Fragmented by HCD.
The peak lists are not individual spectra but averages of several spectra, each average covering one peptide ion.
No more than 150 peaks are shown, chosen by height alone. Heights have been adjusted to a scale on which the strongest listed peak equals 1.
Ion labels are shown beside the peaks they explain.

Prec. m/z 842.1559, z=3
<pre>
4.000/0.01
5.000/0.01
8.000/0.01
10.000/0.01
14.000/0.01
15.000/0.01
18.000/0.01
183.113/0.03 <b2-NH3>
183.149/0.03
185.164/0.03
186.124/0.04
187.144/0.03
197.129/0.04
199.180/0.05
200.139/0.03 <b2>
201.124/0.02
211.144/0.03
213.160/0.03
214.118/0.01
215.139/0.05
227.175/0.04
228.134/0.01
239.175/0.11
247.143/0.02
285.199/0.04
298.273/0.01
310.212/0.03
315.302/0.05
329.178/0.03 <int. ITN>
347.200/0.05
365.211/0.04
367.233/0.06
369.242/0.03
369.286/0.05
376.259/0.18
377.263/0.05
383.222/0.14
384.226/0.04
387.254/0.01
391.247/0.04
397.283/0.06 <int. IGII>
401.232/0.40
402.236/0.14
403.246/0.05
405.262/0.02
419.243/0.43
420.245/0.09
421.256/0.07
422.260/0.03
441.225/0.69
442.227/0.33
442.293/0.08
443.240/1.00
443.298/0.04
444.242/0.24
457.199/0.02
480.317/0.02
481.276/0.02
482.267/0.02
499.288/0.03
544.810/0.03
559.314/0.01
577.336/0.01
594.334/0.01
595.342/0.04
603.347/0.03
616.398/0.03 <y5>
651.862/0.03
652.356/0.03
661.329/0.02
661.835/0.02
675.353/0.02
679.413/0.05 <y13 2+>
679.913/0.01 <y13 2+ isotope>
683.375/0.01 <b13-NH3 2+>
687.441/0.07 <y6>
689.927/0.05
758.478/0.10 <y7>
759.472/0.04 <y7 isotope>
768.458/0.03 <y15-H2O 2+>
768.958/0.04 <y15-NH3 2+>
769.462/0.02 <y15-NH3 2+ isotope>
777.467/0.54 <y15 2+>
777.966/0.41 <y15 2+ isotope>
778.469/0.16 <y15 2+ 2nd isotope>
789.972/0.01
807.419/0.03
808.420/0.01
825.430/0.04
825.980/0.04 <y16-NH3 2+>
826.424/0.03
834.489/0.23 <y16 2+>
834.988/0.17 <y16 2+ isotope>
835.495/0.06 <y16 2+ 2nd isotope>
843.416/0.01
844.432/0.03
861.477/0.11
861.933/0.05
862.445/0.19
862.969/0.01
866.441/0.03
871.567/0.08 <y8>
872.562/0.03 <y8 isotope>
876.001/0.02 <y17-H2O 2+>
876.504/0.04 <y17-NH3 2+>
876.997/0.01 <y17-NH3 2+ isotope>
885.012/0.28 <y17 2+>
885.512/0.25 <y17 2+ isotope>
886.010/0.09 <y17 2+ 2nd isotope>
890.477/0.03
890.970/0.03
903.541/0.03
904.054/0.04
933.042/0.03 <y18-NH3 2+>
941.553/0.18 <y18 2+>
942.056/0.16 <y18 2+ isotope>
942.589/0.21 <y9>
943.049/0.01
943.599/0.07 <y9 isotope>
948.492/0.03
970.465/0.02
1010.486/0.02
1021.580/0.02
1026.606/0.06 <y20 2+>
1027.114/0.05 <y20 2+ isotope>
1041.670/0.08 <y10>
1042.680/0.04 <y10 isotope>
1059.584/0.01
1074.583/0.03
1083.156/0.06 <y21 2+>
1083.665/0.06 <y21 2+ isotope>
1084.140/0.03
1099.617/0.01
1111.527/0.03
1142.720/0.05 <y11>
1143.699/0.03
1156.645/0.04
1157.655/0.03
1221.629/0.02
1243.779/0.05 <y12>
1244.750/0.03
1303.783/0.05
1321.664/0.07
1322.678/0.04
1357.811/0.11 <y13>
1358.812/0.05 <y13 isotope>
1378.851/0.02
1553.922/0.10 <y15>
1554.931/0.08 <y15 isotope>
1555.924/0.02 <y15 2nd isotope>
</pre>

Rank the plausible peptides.
* KAC(cam)IGIITNPVNTTVAIAAEVLKK (confidence 0.99)

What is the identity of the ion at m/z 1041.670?
Peak m/z 1041.670 -> y10: the last 10 residues (VAIAAEVLKK), charge 1+.

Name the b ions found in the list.
b2.

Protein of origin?
Malate dehydrogenase (mdh, P61889), residues 111 to 134.

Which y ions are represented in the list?
y5, y6, y7, y8, y9, y10, y11, y12, y13, y15, y16, y17, y18, y20 and y21.